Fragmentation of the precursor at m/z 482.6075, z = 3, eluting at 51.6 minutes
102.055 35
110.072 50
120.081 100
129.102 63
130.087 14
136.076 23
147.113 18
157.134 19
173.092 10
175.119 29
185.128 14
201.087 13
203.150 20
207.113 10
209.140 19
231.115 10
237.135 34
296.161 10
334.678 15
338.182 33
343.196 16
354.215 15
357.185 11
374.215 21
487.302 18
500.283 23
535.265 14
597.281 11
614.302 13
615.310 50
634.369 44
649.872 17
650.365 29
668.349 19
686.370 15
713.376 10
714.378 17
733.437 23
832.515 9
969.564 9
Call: FSGK(+57.02)HVVFIAQR (50%) / (+57.02)-FSGKHVVFIAQR (15%) / FSGKH(+57.02)VVFIAQR (10%)
Peak labels for the first candidate: {"120.081": "imm F", "110.072": "imm H", "634.369": "y5", "237.135": "internal HV", "175.119": "y1", "733.437": "y6", "374.215": "y3", "157.134": "internal IA-28", "209.140": "internal HV-28", "487.302": "y4", "649.872": "y11(2+)", "185.128": "internal IA", "614.302": "b5", "597.281": "b5-17", "207.113": "a2", "713.376": "b6", "969.564": "y8"}

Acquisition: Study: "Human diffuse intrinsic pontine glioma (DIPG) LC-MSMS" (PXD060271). Sample source (organism): Homo sapiens. Recorded for this sample: material: cells; extract: anti-Flag immunoprecipitation. The proteins had been digested by trypsin. Instrument = Q Exactive HF; fragmentation = HCD.